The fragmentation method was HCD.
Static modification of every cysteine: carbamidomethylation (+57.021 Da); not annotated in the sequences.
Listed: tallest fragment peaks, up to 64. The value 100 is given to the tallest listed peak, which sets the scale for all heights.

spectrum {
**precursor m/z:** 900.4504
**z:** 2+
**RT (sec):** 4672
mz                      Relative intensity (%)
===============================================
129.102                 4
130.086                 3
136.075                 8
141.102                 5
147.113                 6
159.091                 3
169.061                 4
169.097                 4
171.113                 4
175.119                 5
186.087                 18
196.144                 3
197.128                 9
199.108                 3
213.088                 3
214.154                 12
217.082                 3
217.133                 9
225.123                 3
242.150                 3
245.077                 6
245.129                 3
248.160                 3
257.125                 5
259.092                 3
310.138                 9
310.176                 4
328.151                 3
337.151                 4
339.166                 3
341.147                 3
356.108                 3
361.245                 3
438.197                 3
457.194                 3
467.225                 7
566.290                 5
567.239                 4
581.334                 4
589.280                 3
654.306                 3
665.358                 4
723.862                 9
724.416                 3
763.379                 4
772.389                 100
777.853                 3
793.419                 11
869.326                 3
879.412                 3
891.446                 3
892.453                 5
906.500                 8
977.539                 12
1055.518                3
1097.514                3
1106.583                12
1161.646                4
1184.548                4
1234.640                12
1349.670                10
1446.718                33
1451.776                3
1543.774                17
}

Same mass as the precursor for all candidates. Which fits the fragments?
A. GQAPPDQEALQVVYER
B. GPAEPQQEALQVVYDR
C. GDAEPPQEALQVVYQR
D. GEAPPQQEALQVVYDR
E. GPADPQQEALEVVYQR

Candidate A.

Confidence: very strong
Peak identities:
136.075 imm. Y
141.102 internal AP-CO
169.061 b2-NH3
169.097 internal AP
175.119 y1
186.087 b2
213.088 internal PD
214.154 internal LQ-CO
242.150 internal LQ
257.125 b3
310.138 internal PPD
337.151 b4-NH3
341.147 internal PDQ
438.197 internal PPDQ
467.225 y3
566.290 y4
567.239 internal PPDQE
654.306 internal PDQEAL
665.358 y5
723.862 y12²⁺
763.379 y13-H2O²⁺
772.389 y13²⁺
793.419 y6
891.446 precursor-H2O²⁺
906.500 y7
977.539 y8
1106.583 y9
1234.640 y10
1349.670 y11
1446.718 y12
1543.774 y13